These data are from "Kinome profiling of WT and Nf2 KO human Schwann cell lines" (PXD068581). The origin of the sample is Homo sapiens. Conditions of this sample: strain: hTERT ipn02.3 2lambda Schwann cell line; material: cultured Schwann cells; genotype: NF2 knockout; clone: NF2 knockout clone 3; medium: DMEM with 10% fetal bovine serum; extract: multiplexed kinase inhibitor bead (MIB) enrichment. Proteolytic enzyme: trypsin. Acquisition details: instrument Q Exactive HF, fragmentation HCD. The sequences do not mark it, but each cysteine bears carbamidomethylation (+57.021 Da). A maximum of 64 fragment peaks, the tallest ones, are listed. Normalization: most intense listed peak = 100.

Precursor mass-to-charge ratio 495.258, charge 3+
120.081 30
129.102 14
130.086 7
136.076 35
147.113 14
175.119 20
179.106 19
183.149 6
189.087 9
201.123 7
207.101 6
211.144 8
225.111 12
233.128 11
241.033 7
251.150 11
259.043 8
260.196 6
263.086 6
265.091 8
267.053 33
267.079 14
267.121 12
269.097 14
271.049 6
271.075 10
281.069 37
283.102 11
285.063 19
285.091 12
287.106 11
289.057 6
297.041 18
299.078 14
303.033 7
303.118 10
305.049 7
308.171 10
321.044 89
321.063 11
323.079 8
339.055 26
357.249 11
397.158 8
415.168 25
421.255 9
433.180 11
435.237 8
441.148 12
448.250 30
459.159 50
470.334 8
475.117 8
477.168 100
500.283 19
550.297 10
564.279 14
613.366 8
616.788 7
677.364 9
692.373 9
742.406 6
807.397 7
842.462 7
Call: IHGLEQELELM[Oxidation]R, 90%
Formula: C63H106N18O21S | Monoisotopic mass: 1482.7501 Da | Explained intensity: 13% | Backbone bonds with an ion: 8 of 11 | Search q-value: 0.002 | Observed mass: 1482.752 Da
Matched peaks: 175.12 [y1]; 251.15 [b2]; 308.17 [b3]; 421.26 [b4]; 435.24 [y3]; 500.28 [y4-CH4SO]; 550.30 [b5]; 564.28 [y4]; 613.37 [y5-CH4SO]; 677.36 [y5]; 742.41 [y6-CH4SO]; 807.40 [b7]